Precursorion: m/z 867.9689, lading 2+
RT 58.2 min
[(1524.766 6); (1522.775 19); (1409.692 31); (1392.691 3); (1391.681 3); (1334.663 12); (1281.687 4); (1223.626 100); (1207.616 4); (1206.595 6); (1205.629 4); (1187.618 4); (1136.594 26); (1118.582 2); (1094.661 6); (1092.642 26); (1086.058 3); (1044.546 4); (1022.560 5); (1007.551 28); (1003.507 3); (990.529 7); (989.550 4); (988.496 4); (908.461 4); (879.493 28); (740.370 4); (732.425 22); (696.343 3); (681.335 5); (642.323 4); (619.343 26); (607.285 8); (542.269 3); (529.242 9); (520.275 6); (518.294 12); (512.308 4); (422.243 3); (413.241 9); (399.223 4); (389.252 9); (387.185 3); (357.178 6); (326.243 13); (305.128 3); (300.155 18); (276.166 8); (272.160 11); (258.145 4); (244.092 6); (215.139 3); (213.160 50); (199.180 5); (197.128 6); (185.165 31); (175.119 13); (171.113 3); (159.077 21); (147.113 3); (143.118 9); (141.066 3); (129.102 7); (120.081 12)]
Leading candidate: VLLE(cam)SEQFLTELTR - probable, 90%
Explained intensity: 72%
Bond coverage: 12 of 13
Species: Homo sapiens
Measured neutral mass: 1733.923 Da
Order taken from the database: V1-L2
Annotation:
[(1524.766 6) <unassigned>; (1522.775 19) <y12>; (1409.692 31) <y11>; (1392.691 3) <y11-H2O 13C>; (1391.681 3) <y11-H2O>; (1334.663 12) <unassigned>; (1281.687 4) <unassigned>; (1223.626 100) <y10>; (1207.616 4) <unassigned>; (1206.595 6) <y10-NH3>; (1205.629 4) <unassigned>; (1187.618 4) <unassigned>; (1136.594 26) <y9>; (1118.582 2) <y9-H2O>; (1094.661 6) <unassigned>; (1092.642 26) <unassigned>; (1086.058 3) <unassigned>; (1044.546 4) <unassigned>; (1022.560 5) <unassigned>; (1007.551 28) <y8>; (1003.507 3) <b8>; (990.529 7) <y8-NH3>; (989.550 4) <y8-H2O>; (988.496 4) <unassigned>; (908.461 4) <unassigned>; (879.493 28) <y7>; (740.370 4) <unassigned>; (732.425 22) <y6>; (696.343 3) <y11-H2O++>; (681.335 5) <unassigned>; (642.323 4) <unassigned>; (619.343 26) <y5>; (607.285 8) <unassigned>; (542.269 3) <unassigned>; (529.242 9) <unassigned>; (520.275 6) <unassigned>; (518.294 12) <y4>; (512.308 4) <b4>; (422.243 3) <unassigned>; (413.241 9) <int. LLE(cam)>; (399.223 4) <unassigned>; (389.252 9) <y3>; (387.185 3) <int. LE(cam)S>; (357.178 6) <unassigned>; (326.243 13) <b3>; (305.128 3) <unassigned>; (300.155 18) <int. LE(cam)>; (276.166 8) <y2>; (272.160 11) <int. LE(cam)-CO>; (258.145 4) <unassigned>; (244.092 6) <unassigned>; (215.139 3) <int. LT>; (213.160 50) <b2>; (199.180 5) <unassigned>; (197.128 6) <int. LT-H2O>; (185.165 31) <a2>; (175.119 13) <y1>; (171.113 3) <unassigned>; (159.077 21) <unassigned>; (147.113 3) <unassigned>; (143.118 9) <unassigned>; (141.066 3) <unassigned>; (129.102 7) <unassigned>; (120.081 12) <immonium F>]

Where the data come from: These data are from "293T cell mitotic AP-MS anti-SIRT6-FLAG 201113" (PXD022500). Taxon: Homo sapiens. The peptides result from digestion with trypsin. Instrument and fragmentation method: Q Exactive HF, HCD.